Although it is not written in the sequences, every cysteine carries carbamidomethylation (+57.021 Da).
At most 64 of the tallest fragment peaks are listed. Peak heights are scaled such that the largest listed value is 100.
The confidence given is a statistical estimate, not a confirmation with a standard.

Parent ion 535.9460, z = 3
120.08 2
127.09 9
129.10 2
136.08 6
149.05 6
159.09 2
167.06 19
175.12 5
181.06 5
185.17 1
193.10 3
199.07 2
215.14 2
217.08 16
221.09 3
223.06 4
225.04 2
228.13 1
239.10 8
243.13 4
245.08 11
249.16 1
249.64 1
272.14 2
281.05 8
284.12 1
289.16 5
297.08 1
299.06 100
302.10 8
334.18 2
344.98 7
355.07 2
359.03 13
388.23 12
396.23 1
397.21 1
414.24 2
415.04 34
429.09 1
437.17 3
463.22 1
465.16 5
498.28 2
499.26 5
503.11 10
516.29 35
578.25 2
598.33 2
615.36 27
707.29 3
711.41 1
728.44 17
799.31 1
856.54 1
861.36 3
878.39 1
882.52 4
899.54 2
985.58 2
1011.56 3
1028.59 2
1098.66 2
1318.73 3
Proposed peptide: DEGYIEK(carb)LVQVNR [90%]
Modifications: carbamylation on K7
Chemical formula: C69H112N20O24
Calculated monoisotopic mass: 1604.8158 Da
Precursor error: +0.2 ppm
Matched intensity: 42%
Backbone bonds with an ion: 11 of 12
Protein match: Small ribosomal subunit protein uS5 (rpsE, Q9HWF2)
Protein positions: 9-21
Organism: Pseudomonas aeruginosa
Fragment ions: 136.08 immonium Y, 175.12 y1, 217.08 a2, 245.08 b2, 272.14 y2-NH3, 289.16 y2, 302.10 b3, 334.18 int GYI, 388.23 y3, 396.23 int IEK(carb)-H2O, 414.24 int IEK(carb), 437.17 a4, 463.22 int EGYI, 465.16 b4, 498.28 y4-H2O, 499.26 y4-NH3, 516.29 y4, 578.25 b5, 598.33 y5-NH3, 615.36 y5, 707.29 b6, 711.41 y6-NH3, 728.44 y6, 861.36 b7-NH3, 878.39 b7, 882.52 y7-NH3, 899.54 y7, 1011.56 y8-NH3, 1028.59 y8

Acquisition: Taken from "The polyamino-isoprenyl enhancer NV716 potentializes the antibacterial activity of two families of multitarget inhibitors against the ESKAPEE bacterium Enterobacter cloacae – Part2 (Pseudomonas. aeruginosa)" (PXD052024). The material is from Pseudomonas aeruginosa BWHPSA046. The sample: strain: PAO1; material: total cell lysate; extract: streptavidin enrichment of desthiobiotin-clicked proteins. The peptides result from digestion with trypsin. Acquisition was done on Q Exactive Plus. Peaks come from MaxQuant's processed lists, in which most multiply charged fragments are given as 1+.